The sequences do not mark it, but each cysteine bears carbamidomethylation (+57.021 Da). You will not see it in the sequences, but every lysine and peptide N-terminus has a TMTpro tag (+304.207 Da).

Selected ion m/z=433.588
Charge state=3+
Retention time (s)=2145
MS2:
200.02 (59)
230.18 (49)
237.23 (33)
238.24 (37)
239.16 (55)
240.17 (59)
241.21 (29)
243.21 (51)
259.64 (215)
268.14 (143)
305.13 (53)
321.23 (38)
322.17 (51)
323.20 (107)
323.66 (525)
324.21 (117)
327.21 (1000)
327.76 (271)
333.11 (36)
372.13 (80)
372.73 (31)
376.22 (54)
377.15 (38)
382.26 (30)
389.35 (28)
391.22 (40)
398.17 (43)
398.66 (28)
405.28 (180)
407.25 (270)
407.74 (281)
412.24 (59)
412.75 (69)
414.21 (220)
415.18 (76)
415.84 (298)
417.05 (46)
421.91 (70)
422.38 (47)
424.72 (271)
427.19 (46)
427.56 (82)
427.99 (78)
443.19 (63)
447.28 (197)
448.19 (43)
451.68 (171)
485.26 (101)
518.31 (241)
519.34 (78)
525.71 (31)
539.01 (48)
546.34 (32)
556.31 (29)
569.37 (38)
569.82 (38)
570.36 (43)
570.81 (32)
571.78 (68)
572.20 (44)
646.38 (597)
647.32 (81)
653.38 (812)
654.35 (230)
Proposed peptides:
1. AAAQPAAPAAR (prob. 0.99)
Mods: only the fixed ones
Theoretical neutral mass: 1297.7427 Da
Matched intensity: 57%
Bonds covered: 7 of 10
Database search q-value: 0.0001
Protein: Acyl-CoA carboxylase subunit epsilon (KY5_5713, A0A291QGA8)
Protein positions: 29-39
Identified fragments: 414.21 y4 | 485.26 y5 | 556.31 y6 | 653.38 y7 | 327.21 y7^2+ | 391.22 y8^2+ | 376.22 b1 | 447.28 b2 | 518.31 b3 | 646.38 b4 | 323.66 b4^2+ | 372.13 b5^2+ | 407.74 b6^2+ | 427.56 precursor-H2O^3+ | 415.18 y4 isotope | 448.19 b2 isotope | 519.34 b3 isotope | 647.32 b4 isotope | 654.35 y7 isotope

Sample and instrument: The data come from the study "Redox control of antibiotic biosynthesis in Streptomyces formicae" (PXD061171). Sample: Streptomyces formicae. Experimental condition: material: whole-cell biomass; medium: SFM agar; time: 5 days growth. The digesting enzyme was trypsin. Mass spectrometer: Orbitrap Eclipse. Fragmentation method: CID. Expect fragment mass errors of up to 0.5 m/z.